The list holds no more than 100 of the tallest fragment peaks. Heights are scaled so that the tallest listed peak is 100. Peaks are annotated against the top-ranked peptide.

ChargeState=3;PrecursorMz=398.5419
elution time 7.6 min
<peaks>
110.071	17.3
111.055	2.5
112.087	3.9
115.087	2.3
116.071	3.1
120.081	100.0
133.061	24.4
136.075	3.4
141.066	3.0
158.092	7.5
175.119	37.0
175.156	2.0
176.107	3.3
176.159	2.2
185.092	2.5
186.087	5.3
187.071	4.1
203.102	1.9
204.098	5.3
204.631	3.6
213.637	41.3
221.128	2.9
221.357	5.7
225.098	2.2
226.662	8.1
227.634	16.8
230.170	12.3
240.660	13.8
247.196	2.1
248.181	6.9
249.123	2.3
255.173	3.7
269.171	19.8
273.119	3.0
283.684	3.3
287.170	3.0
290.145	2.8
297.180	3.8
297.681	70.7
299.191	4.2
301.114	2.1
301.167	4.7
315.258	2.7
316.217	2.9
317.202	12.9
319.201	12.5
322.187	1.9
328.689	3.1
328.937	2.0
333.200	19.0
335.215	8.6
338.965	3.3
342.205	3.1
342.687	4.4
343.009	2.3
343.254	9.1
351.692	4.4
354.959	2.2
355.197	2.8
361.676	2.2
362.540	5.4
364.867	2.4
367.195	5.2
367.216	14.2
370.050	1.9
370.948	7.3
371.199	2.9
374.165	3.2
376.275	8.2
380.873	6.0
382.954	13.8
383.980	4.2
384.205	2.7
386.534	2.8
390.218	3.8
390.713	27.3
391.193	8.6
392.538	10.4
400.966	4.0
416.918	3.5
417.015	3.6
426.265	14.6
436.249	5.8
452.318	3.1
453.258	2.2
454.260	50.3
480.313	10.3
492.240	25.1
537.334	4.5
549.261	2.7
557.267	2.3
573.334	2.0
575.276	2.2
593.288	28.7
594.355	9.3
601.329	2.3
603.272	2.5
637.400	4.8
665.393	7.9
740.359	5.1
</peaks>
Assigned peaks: {"y1": 175.119, "y2": 290.145, "y3": 391.193, "y4": 492.240, "y5": 593.288, "y6": 740.359, "b1": 317.202, "b2": 454.260, "b2 2+": 227.634, "b3": 601.329, "b3 2+": 301.167, "b4 2+": 351.692, "y1-NH3": 158.092, "y2-NH3": 273.119, "y3-NH3": 374.165, "y5-H2O": 575.276, "y6-H2O 2+": 361.676, "b2-H2O": 436.249, "b4-H2O 2+": 342.687, "a2": 426.265, "a3": 573.334, "p-H2O 3+": 392.538, "int TT-H2O": 185.092, "int TT": 203.102, "int FT-CO": 221.128, "int FT": 249.123, "immonium H": 110.071, "immonium R-NH3": 112.087, "immonium F": 120.081, "cleaved tag": 230.170}
Likeliest peptide: (tmt)-SHFTTTDR [confident, 99%]
Chemical formula: C48[13C]4H81N14[15N]O17
Intensity explained: 44%
Bonds covered: 7 of 7
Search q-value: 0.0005
From protein: ABC transporter ATP-binding protein (DQK91_11300, A0A6P1ZG60)
Taxon: Oceanidesulfovibrio marinus
Order not shown by the fragments: none

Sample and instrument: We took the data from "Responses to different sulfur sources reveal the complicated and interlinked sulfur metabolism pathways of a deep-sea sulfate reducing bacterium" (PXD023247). The sample analysed here came from Oceanidesulfovibrio marinus. Conditions of this sample: run type: fraction series; strain: CS1; material: cells. The proteins underwent trypsin digestion. MS2 spectra: HCD, acquired on Q Exactive Plus.